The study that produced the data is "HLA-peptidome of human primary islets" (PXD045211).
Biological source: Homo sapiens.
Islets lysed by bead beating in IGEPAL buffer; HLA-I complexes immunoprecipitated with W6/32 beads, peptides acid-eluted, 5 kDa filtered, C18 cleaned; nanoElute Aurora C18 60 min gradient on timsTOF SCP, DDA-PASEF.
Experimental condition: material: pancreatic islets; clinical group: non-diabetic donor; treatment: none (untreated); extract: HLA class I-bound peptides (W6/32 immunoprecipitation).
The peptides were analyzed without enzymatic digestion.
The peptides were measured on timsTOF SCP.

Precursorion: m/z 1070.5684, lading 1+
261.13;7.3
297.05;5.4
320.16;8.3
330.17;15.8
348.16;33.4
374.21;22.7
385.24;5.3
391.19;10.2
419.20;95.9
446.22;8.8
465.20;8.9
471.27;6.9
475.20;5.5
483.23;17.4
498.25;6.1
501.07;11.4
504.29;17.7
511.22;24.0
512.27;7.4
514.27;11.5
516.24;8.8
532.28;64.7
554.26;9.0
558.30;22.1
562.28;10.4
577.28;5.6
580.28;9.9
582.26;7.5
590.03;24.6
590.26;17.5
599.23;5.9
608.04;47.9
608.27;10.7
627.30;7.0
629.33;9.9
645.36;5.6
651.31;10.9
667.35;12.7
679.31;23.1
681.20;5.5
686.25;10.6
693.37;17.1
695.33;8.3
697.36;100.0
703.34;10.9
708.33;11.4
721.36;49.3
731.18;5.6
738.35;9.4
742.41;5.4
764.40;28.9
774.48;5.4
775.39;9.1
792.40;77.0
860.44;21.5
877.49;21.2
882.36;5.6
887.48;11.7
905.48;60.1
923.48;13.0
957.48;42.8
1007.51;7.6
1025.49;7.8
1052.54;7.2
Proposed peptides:
  IPYPSYAIF - 99%
Molecular formula: C55H75N9O13
Mass error: +11.9 ppm
Cleavages seen: 7 of 8
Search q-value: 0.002
Protein: N-sulphoglucosamine sulphohydrolase (SGSH, P51688)
Protein positions: 328-336
Precursor neutral mass: 1069.561 Da
Peak identities:
ion	m/z
y6	697.36
int(PSYA)	419.20
b7	792.40
int(PSYAI)	532.28
b8	905.48
b6	721.36
y8	957.48
int(YPS)	348.16
a7	764.40
int(YPSY)	511.22
int(PYPSYA)	679.31
b3	374.21
b5	558.30
a8	877.49
a6	693.37
b8-H2O	887.48
int(PYPSY)	608.27
parent-H2O	1052.54
b4	471.27